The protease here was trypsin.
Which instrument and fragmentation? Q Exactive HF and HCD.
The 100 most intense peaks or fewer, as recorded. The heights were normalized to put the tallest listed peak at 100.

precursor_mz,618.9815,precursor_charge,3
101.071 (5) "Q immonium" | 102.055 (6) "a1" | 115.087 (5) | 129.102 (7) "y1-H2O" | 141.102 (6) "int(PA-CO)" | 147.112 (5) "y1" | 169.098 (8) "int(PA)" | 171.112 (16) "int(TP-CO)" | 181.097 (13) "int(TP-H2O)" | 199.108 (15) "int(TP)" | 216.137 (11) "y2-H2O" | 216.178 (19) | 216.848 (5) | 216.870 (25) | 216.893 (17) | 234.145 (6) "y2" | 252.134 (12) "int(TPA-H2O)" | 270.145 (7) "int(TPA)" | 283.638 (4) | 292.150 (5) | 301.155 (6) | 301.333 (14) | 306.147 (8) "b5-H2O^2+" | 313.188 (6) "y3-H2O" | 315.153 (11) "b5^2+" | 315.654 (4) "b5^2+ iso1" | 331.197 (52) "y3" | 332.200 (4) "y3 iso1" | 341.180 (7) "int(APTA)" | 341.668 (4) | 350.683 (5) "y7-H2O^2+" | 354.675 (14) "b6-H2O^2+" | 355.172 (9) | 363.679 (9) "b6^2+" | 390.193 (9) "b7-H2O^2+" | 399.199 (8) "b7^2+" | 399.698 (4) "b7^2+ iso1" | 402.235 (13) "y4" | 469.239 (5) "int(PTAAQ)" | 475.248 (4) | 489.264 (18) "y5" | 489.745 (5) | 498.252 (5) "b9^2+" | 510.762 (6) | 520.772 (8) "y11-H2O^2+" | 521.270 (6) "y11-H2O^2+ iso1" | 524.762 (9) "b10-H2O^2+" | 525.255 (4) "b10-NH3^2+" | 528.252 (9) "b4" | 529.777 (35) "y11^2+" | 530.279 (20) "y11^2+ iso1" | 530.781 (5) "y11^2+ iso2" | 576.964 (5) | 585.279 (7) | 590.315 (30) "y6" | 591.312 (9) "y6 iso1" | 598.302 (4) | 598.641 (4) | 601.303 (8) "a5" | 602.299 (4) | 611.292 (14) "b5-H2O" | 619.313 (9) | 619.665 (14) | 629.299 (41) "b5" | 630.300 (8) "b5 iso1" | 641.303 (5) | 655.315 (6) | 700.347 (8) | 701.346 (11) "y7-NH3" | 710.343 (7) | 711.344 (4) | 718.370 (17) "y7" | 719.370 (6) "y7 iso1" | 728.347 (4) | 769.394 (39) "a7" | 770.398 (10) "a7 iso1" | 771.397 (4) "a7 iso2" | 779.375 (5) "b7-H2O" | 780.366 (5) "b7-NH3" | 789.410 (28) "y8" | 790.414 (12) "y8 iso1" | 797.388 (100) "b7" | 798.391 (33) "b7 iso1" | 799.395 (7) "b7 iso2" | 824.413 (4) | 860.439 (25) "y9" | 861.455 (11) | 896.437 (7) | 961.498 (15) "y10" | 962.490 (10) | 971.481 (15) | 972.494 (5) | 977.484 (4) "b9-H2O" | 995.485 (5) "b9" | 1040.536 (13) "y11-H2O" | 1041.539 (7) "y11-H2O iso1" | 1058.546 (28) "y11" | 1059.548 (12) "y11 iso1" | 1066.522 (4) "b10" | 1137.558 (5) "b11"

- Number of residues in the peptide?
  Its length is 18 residues.

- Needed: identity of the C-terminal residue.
  K, that is, lysine.

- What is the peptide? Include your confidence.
  ERNQTPAPTAAQTSAPSK
Confidence in the match: 99%

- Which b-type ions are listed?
  b4, b5, b6, b7, b9, b10 and b11.

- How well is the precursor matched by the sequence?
  The deviation from the calculated m/z of 618.9817 is -0.3 ppm.

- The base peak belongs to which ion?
  m/z 797.388 is assigned as b7, that is, the first 7 residues (ERNQTPA), charge 1+.